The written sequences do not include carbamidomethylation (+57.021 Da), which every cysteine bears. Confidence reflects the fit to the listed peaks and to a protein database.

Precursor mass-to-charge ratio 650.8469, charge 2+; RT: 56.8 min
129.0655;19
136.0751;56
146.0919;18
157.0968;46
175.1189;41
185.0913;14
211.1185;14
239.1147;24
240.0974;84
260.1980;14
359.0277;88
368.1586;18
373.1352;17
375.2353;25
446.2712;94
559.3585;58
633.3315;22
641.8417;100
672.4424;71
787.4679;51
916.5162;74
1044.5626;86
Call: QQQEDLLASLR [confident, 99%]
Chemical formula: C54H93N17O20
Theoretical neutral mass: 1299.6783 Da
Precursor mass error: +0.7 ppm
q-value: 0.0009
Fragment annotation:
| m/z | ion |
|---|---|
| 175.12 | y(1) |
| 375.24 | y(3) |
| 446.27 | y(4) |
| 559.36 | y(5) |
| 672.44 | y(6) |
| 787.47 | y(7) |
| 916.52 | y(8) |
| 1044.56 | y(9) |
| 239.11 | b(2)-H2O |
| 240.10 | b(2)-NH3 |
| 368.16 | b(3)-NH3 |
| 641.84 | precursor-H2O(2+) |
| 373.14 | internal QED |

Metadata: Experimental condition: organism: Medusavirus; material: purified virus particles; extract: whole virion proteins, tryptic digest; genome: AP018495. Proteins were cut into peptides with trypsin. Data acquired on Q Exactive Plus.